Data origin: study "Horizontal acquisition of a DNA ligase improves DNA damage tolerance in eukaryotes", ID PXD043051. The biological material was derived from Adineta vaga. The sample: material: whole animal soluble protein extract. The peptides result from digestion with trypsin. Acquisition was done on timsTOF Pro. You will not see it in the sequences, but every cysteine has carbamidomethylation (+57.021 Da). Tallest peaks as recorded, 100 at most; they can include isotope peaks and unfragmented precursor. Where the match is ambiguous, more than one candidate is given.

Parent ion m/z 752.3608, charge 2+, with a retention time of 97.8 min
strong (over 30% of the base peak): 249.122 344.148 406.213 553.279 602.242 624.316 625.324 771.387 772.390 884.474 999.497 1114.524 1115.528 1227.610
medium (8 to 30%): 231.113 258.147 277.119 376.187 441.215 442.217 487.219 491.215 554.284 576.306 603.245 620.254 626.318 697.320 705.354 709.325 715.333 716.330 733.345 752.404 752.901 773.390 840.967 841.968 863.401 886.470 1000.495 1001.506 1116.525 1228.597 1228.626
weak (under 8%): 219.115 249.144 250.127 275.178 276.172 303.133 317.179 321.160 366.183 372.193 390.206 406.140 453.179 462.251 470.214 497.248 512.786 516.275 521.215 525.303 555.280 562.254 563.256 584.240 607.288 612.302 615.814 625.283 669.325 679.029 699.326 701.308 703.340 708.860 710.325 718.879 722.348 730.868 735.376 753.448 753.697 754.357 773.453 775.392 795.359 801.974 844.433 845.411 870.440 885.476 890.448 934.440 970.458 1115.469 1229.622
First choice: EFLDDLFAFMQK - 0.99
Theoretical neutral mass: 1502.7116 Da
Intensity explained: 69%
Cleavages seen: 8 of 11
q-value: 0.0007
Residues whose order the peaks leave open: E1-F2, M10-K12
Fragment matches:
mz,ion
406.213,y3+
553.279,y4+
624.316,y5+
771.387,y6+
884.474,y7+
999.497,y8+
1114.524,y9+
1227.610,y10+
277.119,b2+
390.206,b3+
620.254,b5+
733.345,b6+
258.147,y2-NH3+
607.288,y5-NH3+
754.357,y6-NH3+
372.193,b3-H2O+
487.219,b4-H2O+
602.242,b5-H2O+
715.333,b6-H2O+
249.122,a2+
219.115,internal FA
344.148,internal LDD
366.183,internal FAF
376.187,internal FLD
491.215,internal FLDD
250.127,a2+ M+1
554.284,y4+ M+1
603.245,b5-H2O+ M+1
625.324,y5+ M+1
716.330,b6-H2O+ M+1
772.390,y6+ M+1
773.390,y6+ M+2
885.476,y7+ M+1
1000.495,y8+ M+1
1001.506,y8+ M+2
1115.528,y9+ M+1
1116.525,y9+ M+2